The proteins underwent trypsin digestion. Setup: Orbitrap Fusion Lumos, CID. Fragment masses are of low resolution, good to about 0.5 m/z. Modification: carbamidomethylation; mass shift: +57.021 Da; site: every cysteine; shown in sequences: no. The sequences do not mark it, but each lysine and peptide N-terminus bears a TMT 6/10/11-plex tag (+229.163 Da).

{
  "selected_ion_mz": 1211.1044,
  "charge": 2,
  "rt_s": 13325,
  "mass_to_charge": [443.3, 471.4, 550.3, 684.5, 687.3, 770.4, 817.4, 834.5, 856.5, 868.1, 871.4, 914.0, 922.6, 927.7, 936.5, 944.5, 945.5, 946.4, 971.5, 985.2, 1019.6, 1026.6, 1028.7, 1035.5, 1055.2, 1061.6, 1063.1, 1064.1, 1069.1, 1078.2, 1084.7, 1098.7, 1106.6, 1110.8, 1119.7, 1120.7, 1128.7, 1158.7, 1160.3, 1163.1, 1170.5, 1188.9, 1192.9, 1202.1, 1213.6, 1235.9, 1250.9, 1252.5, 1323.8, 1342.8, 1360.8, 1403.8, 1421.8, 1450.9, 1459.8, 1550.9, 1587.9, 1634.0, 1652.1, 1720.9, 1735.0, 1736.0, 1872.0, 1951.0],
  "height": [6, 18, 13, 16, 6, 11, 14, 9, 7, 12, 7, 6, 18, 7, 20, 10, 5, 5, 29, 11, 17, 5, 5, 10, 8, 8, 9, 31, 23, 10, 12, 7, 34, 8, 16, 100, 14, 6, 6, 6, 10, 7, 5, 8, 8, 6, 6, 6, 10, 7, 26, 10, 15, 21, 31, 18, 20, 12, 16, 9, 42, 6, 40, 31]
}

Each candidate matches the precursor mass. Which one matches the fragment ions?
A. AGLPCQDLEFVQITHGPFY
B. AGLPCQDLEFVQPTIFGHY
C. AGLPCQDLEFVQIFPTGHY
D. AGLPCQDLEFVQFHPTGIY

D.

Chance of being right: 99%
Labelled peaks:
- 443.3: a3
- 471.4: b3
- 550.3: y5
- 687.3: y6
- 817.4: y7-NH3
- 834.5: y7
- 856.5: b6
- 944.5: y8-H2O
- 971.5: b7
- 985.2: b15++
- 1035.5: b16++
- 1061.6: y9
- 1064.1: b17++
- 1084.7: b8
- 1120.7: b18++
- 1202.1: precursor-H2O++
- 1213.6: b9
- 1342.8: b10-H2O
- 1360.8: b10
- 1450.9: y12
- 1459.8: b11
- 1587.9: b12
- 1735.0: b13
- 1736.0: b13 isotope
- 1872.0: b14
- 1951.0: y16